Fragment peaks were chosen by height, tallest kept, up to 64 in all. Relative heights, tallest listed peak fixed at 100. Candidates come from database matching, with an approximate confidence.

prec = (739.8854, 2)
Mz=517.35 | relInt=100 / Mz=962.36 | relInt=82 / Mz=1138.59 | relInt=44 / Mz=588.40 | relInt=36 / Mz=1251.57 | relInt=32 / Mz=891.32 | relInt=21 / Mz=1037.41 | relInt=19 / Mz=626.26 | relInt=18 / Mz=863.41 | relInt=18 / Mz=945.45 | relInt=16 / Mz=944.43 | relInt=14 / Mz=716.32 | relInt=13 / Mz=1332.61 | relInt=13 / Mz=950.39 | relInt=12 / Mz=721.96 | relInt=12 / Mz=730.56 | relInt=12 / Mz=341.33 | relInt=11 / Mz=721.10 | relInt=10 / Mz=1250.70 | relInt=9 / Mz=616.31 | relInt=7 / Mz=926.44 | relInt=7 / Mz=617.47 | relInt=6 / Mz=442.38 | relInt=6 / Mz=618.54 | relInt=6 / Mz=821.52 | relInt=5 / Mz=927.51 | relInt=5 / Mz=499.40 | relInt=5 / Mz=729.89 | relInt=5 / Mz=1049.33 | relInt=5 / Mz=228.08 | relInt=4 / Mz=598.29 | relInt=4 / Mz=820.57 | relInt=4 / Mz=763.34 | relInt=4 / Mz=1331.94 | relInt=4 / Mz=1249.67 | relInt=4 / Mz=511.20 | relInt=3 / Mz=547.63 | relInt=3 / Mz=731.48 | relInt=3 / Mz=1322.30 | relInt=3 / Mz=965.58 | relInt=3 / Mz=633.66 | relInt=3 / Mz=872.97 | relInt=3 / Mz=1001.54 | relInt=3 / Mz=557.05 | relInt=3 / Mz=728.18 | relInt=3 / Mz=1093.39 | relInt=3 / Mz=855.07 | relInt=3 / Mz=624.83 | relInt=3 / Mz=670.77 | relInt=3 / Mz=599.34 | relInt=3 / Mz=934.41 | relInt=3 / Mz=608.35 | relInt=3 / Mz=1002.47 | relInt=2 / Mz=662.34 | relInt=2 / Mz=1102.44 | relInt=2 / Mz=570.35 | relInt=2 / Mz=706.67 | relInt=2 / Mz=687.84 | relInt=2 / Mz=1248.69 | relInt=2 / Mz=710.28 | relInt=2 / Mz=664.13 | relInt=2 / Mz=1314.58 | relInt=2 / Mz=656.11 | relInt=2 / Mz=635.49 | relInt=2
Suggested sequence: NIITSSFQAPSWK [0.99]
Molecular formula: C68H103N17O20
Precursor mass error: -0.2 ppm
Share of listed intensity explained: 75%
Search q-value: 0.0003
Identified fragments:
Mz=517.35 | relInt=100 | label=y4+ / Mz=962.36 | relInt=82 | label=b9+ / Mz=1138.59 | relInt=44 | label=y10+ / Mz=588.40 | relInt=36 | label=y5+ / Mz=1251.57 | relInt=32 | label=y11+ / Mz=891.32 | relInt=21 | label=b8+ / Mz=1037.41 | relInt=19 | label=y9+ / Mz=626.26 | relInt=18 | label=y11++ / Mz=863.41 | relInt=18 | label=y7+ / Mz=945.45 | relInt=16 | label=b9-NH3+ / Mz=944.43 | relInt=14 | label=b9-H2O+ / Mz=716.32 | relInt=13 | label=y6+ / Mz=1332.61 | relInt=13 | label=b12+ / Mz=950.39 | relInt=12 | label=y8+ / Mz=721.96 | relInt=12 | label=unassigned / Mz=730.56 | relInt=12 | label=p-H2O++ / Mz=341.33 | relInt=11 | label=b3+ / Mz=721.10 | relInt=10 | label=unassigned / Mz=1250.70 | relInt=9 | label=unassigned / Mz=616.31 | relInt=7 | label=b6+ / Mz=926.44 | relInt=7 | label=unassigned / Mz=617.47 | relInt=6 | label=unassigned / Mz=442.38 | relInt=6 | label=b4+ / Mz=618.54 | relInt=6 | label=unassigned / Mz=821.52 | relInt=5 | label=unassigned / Mz=927.51 | relInt=5 | label=unassigned / Mz=499.40 | relInt=5 | label=unassigned / Mz=729.89 | relInt=5 | label=unassigned / Mz=1049.33 | relInt=5 | label=unassigned / Mz=228.08 | relInt=4 | label=b2+ / Mz=598.29 | relInt=4 | label=b6-H2O+ / Mz=820.57 | relInt=4 | label=unassigned / Mz=763.34 | relInt=4 | label=b7+ / Mz=1331.94 | relInt=4 | label=unassigned / Mz=1249.67 | relInt=4 | label=unassigned / Mz=511.20 | relInt=3 | label=b5-H2O+ / Mz=547.63 | relInt=3 | label=unassigned / Mz=731.48 | relInt=3 | label=unassigned / Mz=1322.30 | relInt=3 | label=unassigned / Mz=965.58 | relInt=3 | label=unassigned / Mz=633.66 | relInt=3 | label=unassigned / Mz=872.97 | relInt=3 | label=unassigned / Mz=1001.54 | relInt=3 | label=unassigned / Mz=557.05 | relInt=3 | label=unassigned / Mz=728.18 | relInt=3 | label=unassigned / Mz=1093.39 | relInt=3 | label=unassigned / Mz=855.07 | relInt=3 | label=unassigned / Mz=624.83 | relInt=3 | label=unassigned / Mz=670.77 | relInt=3 | label=unassigned / Mz=599.34 | relInt=3 | label=unassigned / Mz=934.41 | relInt=3 | label=unassigned / Mz=608.35 | relInt=3 | label=unassigned / Mz=1002.47 | relInt=2 | label=unassigned / Mz=662.34 | relInt=2 | label=unassigned / Mz=1102.44 | relInt=2 | label=unassigned / Mz=570.35 | relInt=2 | label=unassigned / Mz=706.67 | relInt=2 | label=unassigned / Mz=687.84 | relInt=2 | label=unassigned / Mz=1248.69 | relInt=2 | label=unassigned / Mz=710.28 | relInt=2 | label=unassigned / Mz=664.13 | relInt=2 | label=unassigned / Mz=1314.58 | relInt=2 | label=b12-H2O+ / Mz=656.11 | relInt=2 | label=unassigned / Mz=635.49 | relInt=2 | label=unassigned

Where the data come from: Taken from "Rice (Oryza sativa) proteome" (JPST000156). The sample is from Oryza sativa. Experimental condition: material: undifferentiated cultured cells; extract: tryptic digest. Protein digestion was performed with trypsin. MS instrument: LTQ Orbitrap. Fragment tolerance: 0.5 m/z.